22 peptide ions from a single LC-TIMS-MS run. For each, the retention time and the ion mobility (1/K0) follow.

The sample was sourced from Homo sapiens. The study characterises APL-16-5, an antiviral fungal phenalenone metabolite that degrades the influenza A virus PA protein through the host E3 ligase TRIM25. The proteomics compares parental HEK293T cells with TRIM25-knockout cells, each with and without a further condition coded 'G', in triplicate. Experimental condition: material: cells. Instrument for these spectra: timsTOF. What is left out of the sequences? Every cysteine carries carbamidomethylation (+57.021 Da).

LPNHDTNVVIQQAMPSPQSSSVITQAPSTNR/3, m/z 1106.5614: 47.7 min, 1/K0 1.098
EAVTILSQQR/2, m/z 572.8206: 28.7 min, 1/K0 0.894
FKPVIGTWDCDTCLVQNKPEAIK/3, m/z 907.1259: 51.5 min, 1/K0 1.042
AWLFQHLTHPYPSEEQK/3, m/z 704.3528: 47.8 min, 1/K0 1.025
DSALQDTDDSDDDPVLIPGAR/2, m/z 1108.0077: 53.6 min, 1/K0 1.221
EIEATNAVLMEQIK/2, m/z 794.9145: 52.2 min, 1/K0 1.062
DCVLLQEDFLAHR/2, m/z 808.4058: 58.1 min, 1/K0 1.088
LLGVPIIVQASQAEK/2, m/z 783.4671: 67.7 min, 1/K0 1.079
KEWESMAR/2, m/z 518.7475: 12.3 min, 1/K0 0.844
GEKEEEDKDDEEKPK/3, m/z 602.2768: 2.9 min, 1/K0 0.841
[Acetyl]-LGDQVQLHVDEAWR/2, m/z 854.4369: 55.1 min, 1/K0 1.102
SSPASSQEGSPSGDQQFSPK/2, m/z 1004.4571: 15.7 min, 1/K0 1.164
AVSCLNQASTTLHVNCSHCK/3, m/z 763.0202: 21.8 min, 1/K0 0.999
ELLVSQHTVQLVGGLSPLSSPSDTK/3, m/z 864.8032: 66.2 min, 1/K0 1.113
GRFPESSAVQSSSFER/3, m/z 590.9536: 26.2 min, 1/K0 0.817
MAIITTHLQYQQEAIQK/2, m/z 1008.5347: 42.7 min, 1/K0 1.209
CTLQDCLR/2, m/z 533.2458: 22.9 min, 1/K0 0.881
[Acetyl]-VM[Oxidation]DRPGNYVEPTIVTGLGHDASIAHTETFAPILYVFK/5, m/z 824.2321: 77.6 min, 1/K0 1.026
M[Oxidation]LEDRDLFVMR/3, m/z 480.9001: 44.6 min, 1/K0 0.778
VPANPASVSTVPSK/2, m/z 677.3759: 22.0 min, 1/K0 0.977
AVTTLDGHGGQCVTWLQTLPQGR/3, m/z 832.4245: 56.0 min, 1/K0 1.071
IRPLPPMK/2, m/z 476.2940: 20.7 min, 1/K0 0.815